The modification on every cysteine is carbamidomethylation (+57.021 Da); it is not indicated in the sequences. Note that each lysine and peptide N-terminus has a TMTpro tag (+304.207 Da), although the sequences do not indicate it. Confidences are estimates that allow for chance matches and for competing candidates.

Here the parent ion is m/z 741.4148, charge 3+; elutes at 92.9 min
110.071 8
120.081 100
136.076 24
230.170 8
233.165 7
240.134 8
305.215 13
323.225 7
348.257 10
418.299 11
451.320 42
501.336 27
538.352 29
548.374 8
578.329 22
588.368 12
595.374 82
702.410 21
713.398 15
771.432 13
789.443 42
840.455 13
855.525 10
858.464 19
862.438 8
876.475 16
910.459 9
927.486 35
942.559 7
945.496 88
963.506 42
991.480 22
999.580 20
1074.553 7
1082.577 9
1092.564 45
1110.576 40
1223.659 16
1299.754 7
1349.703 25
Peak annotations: y1 +K 451.320, y2 +S 538.352, y3 +G 595.374, y5 +LF 855.525, y6 +S 942.559, y7 +G 999.580, b2 +PV 501.336, b3 +S 588.368, b4 +N 702.410, b5 +S 789.443, b6 +S 876.475, b7 +S 963.506, b8 +F 1110.576, b9 +L 1223.659, b5-H2O 771.432, b6-H2O 858.464, b7-H2O 945.496, b8-H2O 1092.564, b11-H2O 1349.703, a8 1082.577, imm F 120.081, intact tag 305.215
Proposed peptide: PVSNSSSFLGSLFGSK (confidence 0.99)
Mods: only the fixed ones; Precursor error: -0.6 ppm; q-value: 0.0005; Observed mass: 2221.223 Da

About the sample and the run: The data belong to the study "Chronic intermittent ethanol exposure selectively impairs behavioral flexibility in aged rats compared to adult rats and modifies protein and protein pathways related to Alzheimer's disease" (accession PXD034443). Sample source (organism): Rattus norvegicus. Recorded for this sample: material: hippocampus; time: aged (70 weeks old at start); tmt mix: ethanol gavage and water gavage rats; fraction: 1. Cleaved with trypsin. For these measurements the instrument was Q Exactive HF.